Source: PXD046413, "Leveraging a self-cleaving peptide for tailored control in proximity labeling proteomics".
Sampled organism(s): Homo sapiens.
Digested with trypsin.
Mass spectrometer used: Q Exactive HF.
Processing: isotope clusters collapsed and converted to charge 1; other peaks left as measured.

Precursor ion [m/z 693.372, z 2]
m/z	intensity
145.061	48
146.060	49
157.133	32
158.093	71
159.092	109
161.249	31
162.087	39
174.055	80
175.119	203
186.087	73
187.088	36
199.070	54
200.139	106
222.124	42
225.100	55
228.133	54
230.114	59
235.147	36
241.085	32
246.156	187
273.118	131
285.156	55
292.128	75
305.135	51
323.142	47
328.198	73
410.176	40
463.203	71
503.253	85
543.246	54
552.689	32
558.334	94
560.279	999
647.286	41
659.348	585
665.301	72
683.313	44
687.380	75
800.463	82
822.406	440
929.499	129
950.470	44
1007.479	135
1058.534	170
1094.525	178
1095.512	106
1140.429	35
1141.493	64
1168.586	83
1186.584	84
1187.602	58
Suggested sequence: AKQEELEAALQR
Certainty: firm
Modifications: none; Chemical formula: C58H100N18O21; Monoisotopic mass: 1384.7310 Da; Share of listed intensity explained: 19%; From protein: Keratin, type II cytoskeletal 7 (KRT7, P08729); Species: Homo sapiens; Neutral mass: 1384.729 Da
Peak labels: 175.119 y1, 1058.534 y9, 929.499 y8, 200.139 b2, 558.334 y5, 1168.586 y10-H2O, 800.463 y7, 687.380 y6, 328.198 b3, 158.093 y1-NH3